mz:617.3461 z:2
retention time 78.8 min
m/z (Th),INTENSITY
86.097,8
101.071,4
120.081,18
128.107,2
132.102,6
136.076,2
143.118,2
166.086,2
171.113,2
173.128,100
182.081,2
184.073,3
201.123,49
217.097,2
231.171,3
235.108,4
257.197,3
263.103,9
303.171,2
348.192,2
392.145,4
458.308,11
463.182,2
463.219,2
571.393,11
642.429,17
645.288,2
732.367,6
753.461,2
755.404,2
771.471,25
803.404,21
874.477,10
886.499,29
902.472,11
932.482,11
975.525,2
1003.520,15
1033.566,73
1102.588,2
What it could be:
* TVFDEAIRAVL (prob. 99%)
Modifications: none | Chemical formula: C56H92N14O17 | Calculated monoisotopic mass: 1232.6765 Da | Mass error: +0.9 ppm | Cleavages seen: 9 of 10 | Neutral mass: 1232.678 Da
Identified fragments: 86.097 immonium L/I, 120.081 immonium F, 132.102 y1+, 143.118 int AV-CO, 171.113 int AV, 173.128 a2+, 201.123 b2+, 231.171 y2+, 235.108 int FD-CO, 263.103 int FD, 348.192 b3+, 392.145 int FDE, 458.308 y4+, 463.182 int FDEA, 463.219 b4+, 571.393 y5+, 642.429 y6+, 645.288 b6-H2O+, 753.461 y7-H2O+, 771.471 y7+, 886.499 y8+, 932.482 b8+, 975.525 a9+, 1003.520 b9+, 1033.566 y9+, 1102.588 b10+

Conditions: The study covers Homo sapiens and Human immunodeficiency virus 1. Experimental condition: strain: CD4.221-C*12:02; material: B lymphoblastoid cells; treatment: HIV-1 NL4-3 PolV472A infection; genotype: virus Pol V472A mutant; time: 3 days post infection; extract: HLA class I peptides (W6/32 immunoprecipitation); fraction: even fraction pool. Enzyme: none (no digestion step). Measured on Q Exactive HF.